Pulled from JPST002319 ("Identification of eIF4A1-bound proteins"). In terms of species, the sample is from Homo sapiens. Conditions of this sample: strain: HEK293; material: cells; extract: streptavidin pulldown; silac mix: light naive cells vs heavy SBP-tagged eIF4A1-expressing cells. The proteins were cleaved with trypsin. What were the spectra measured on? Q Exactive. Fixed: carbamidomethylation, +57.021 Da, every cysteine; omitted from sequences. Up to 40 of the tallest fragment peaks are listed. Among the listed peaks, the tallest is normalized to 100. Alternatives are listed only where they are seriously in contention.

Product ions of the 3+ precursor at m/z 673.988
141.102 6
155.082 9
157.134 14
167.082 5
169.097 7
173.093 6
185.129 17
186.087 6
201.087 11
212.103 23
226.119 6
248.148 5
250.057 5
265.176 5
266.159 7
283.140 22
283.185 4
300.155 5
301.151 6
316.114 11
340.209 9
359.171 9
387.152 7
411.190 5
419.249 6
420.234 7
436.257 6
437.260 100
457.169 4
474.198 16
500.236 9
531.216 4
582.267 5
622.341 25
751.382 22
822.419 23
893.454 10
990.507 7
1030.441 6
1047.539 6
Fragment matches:
283.185 y2
340.209 y3
437.260 y4
622.341 y6
751.382 y7
822.419 y8
893.454 y9
990.507 y10
1047.539 y11
185.129 b2
500.236 b5
1030.441 b10
265.176 y2-H2O
266.159 y2-NH3
419.249 y4-H2O
420.234 y4-NH3
411.190 b4-H2O
157.134 a2
141.102 int(AP-CO)
155.082 int(GP)
169.097 int(AP)
173.093 int(AE-CO)
186.087 int(GQ)
201.087 int(AE)
212.103 int(PN)
226.119 int(QP)
283.140 int(APN)
316.114 int(AED)
359.171 int(PNF)
387.152 int(AEDA)
474.198 int(PNFD)
531.216 int(PNFDG)
Possible identities:
1. LAEDAPNFDGPAAEGQPGQK[Label:13C(6)15N(2)] - confident, 99%
Modified residues: a heavy SILAC label on K20; Elemental formula: C80[13C]6H130N22[15N]2O32; Explained intensity: 91%; Backbone bonds with an ion: 11 of 19; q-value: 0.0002; From protein: Eukaryotic translation initiation factor 4 gamma 2 (EIF4G2, P78344); Protein's organism: Homo sapiens